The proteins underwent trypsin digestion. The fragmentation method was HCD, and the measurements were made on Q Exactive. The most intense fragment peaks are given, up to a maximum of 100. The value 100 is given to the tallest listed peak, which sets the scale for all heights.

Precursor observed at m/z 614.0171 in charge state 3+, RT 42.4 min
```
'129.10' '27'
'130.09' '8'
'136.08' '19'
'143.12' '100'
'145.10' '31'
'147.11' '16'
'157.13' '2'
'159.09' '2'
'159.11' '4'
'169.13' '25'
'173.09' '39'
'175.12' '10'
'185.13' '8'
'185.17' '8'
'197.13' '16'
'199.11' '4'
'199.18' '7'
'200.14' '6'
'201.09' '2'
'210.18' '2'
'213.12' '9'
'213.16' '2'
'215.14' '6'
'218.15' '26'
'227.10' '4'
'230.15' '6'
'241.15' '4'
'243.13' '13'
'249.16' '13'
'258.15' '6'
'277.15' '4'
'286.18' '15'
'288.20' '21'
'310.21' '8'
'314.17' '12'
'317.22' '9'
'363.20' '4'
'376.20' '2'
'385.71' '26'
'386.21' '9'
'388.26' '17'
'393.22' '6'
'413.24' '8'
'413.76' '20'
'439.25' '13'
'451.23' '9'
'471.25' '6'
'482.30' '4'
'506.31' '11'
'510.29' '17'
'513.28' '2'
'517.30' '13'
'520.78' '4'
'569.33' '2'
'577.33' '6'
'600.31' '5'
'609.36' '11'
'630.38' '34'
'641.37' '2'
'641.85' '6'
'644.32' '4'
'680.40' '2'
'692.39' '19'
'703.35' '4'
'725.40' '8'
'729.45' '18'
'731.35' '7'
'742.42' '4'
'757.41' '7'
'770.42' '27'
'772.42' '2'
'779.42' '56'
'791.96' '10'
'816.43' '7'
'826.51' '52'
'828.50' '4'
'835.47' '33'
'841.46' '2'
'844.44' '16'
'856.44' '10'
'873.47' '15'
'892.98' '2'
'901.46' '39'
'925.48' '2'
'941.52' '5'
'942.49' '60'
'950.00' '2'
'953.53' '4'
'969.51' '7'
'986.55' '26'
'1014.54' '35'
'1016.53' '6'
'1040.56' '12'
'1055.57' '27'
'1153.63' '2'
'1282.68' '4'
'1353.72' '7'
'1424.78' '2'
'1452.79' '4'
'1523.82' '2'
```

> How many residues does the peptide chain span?
Residues: 16.

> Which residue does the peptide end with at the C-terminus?
It is lysine (K).

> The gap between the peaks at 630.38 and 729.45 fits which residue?
Taking the difference yields 99.07, in agreement with valine (V), residue mass 99.07.

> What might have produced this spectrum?
[+57.0215]-ISNIREMLPVLEAVAK
Match probability: 0.85

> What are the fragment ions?
- 147.11: y1
- 218.15: y2
- 317.22: y3
- 159.11: y3 2+
- 388.26: y4
- 517.30: y5
- 630.38: y6
- 729.45: y7
- 826.51: y8
- 413.76: y8 2+
- 791.96: y14 2+
- 835.47: y15 2+
- 258.15: b2
- 641.37: b5
- 770.42: b6
- 385.71: b6 2+
- 901.46: b7
- 451.23: b7 2+
- 1014.54: b8
- 1452.79: b12
- 1523.82: b13
- 129.10: y1-H2O
- 130.09: y1-NH3
- 200.14: y2-H2O
- 143.12: a1
- 230.15: a2
- 742.42: a6
- 873.47: a7
- 986.55: a8
- 169.13: internal PV-CO
- 173.09: internal EA-CO
- 185.17: internal VL-CO
- 197.13: internal PV
- 201.09: internal EA
- 213.16: internal VL
- 215.14: internal LE-CO
- 243.13: internal LE
- 310.21: internal LPV
- 314.17: internal LEA
- 413.24: internal VLEA
- 439.25: internal PVLE
- 510.29: internal PVLEA
- 513.28: internal NIRE
- 609.36: internal PVLEAV

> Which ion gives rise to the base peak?
m/z 143.12 is labelled a1, which refers to the first residue (I), charge 1+, minus CO.

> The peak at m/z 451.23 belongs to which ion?
The ion b7 2+ accounts for m/z 451.23: the first 7 residues (ISNIREM), charge 2+.

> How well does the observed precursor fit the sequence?
Theoretical m/z 614.0169; mass error +0.4 ppm.